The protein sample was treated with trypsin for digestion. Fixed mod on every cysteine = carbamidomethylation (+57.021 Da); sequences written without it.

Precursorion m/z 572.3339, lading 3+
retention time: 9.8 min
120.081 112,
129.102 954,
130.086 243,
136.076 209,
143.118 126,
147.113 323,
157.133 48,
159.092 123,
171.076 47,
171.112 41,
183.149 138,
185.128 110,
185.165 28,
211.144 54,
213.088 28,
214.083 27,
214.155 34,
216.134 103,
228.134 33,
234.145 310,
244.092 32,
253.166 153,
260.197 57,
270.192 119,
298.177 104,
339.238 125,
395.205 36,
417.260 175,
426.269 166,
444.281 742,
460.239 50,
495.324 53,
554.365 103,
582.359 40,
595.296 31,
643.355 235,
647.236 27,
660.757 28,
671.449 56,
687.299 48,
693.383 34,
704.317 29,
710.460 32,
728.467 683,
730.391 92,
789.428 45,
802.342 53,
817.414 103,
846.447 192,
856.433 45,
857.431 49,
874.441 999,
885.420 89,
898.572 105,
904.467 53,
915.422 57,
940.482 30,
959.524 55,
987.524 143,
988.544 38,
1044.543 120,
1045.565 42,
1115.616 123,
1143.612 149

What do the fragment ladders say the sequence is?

Precursor m/z 572.3339 at 3+ works out to 1713.980 Da neutral mass.

The y ladder begins at 19.018 (water plus a proton) and is read from the C-terminus:
y1 147.113: +128.095 = K
y2 234.145: +87.032 = S
y4 444.281: +210.136 = a gap that fits L/I + P (order open)
y6 671.449: +227.168 = a gap that fits K + V (order open)
y7 728.467: +57.018 = G
y9 898.572: +170.105 = a gap that fits A + V, or G + L/I (order open)
MH+ minus the last y ion: 816.42 = a gap (residues unknown)

b series | from N-terminus | start H+ (1.007):
b2 270.192: +269.185 = a gap that fits L/I + R (order open)
b3 417.260: +147.068 = F
b5 643.355: +226.095 = a gap that fits E + P (order open)
b6 730.391: +87.036 = S
b7 817.414: +87.023 = S
b8 874.441: +57.027 = G
b9 987.524: +113.083 = L/I
b10 1044.543: +57.019 = G
b11 1143.612: +99.069 = V

Given the precursor mass, the b ion at 1143.612 and the y ion at 444.281 break bonds that are 128.10 apart: K

Reading, N- to C-terminus: [gap 269.185]F[gap 226.095]SSGLGVK[gap 210.136]SK (unresolved stretches are given as masses). L stands for leucine or isoleucine, which have the same mass.

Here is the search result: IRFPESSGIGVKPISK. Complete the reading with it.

269.185: IR, 269.185 by calculation
226.095: PE, 226.095 by calculation
210.136: PI, 210.137 by calculation
Peptide mass: 1713.978 Da (calculated).

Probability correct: 0.99
Fragment matches: immonium F 120.081 | y1-H2O+ 129.102 | y1-NH3+ 130.086 | internal GI-CO 143.118 | y1+ 147.113 | internal GI 171.112 | internal PI-CO 183.149 | internal PI 211.144 | y2-H2O+ 216.134 | internal GIG 228.134 | y2+ 234.145 | b2-NH3+ 253.166 | b2+ 270.192 | internal PIS 298.177 | internal KPI 339.238 | b3+ 417.260 | y4-H2O+ 426.269 | y4+ 444.281 | y5-H2O+ 554.365 | b5+ 643.355 | y6+ 671.449 | y7-H2O+ 710.460 | y7+ 728.467 | b6+ 730.391 | a7+ 789.428 | b7+ 817.414 | a8+ 846.447 | b8-H2O+ 856.433 | b8+ 874.441 | y9+ 898.572 | a9+ 959.524 | b9+ 987.524 | b10+ 1044.543 | a11+ 1115.616 | b11+ 1143.612